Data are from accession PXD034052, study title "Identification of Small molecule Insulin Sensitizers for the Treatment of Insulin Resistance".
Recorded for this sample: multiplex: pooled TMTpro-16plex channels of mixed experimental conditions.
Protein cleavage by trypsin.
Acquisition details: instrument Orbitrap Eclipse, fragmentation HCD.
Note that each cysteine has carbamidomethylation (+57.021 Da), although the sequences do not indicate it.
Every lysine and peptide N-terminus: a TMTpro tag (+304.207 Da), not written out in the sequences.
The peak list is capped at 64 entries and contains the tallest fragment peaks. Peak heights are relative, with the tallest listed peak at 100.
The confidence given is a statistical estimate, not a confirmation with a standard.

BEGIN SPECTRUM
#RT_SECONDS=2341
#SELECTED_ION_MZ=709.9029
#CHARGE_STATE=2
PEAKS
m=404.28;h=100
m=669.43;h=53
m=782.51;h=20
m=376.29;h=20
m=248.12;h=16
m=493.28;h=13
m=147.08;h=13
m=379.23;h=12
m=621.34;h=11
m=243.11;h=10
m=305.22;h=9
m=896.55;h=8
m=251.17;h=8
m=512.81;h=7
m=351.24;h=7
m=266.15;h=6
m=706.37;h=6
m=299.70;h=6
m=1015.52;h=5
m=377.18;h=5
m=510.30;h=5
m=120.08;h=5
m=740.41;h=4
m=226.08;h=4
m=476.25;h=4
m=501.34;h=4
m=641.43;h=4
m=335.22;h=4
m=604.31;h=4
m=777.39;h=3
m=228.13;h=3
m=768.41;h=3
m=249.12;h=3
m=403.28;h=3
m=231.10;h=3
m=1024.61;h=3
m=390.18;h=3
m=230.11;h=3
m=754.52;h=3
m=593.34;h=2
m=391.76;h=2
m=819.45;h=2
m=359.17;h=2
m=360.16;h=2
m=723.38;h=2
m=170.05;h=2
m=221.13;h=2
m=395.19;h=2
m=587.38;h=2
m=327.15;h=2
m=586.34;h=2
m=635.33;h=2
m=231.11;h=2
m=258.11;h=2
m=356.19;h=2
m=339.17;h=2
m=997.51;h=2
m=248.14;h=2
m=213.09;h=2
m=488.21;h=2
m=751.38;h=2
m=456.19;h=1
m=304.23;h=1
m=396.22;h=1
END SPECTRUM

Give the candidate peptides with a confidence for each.
VPPAINQFTQ
ID confidence: firm, 99%

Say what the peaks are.
147.08 [y1+], 248.12 [y2+], 395.19 [y3+], 1015.52 [y9+], 404.28 [b1+], 501.34 [b2+], 669.43 [b4+], 782.51 [b5+], 896.55 [b6+], 1024.61 [b7+], 230.11 [y2-H2O+], 231.10 [y2-NH3+], 377.18 [y3-H2O+], 997.51 [y9-H2O+], 376.29 [a1+], 641.43 [a4+], 754.52 [a5+], 221.13 [internal FT-CO], 228.13 [internal IN], 231.11 [internal FT-H2O], 243.11 [internal NQ], 249.12 [internal FT], 266.15 [internal PPA], 356.19 [internal INQ], 379.23 [internal PPAI], 390.18 [internal NQF], 396.22 [internal PAIN], 493.28 [internal PPAIN], 621.34 [internal PPAINQ], 120.08 [immonium F], 305.22 [tag ion]

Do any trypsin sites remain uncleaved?
Zero.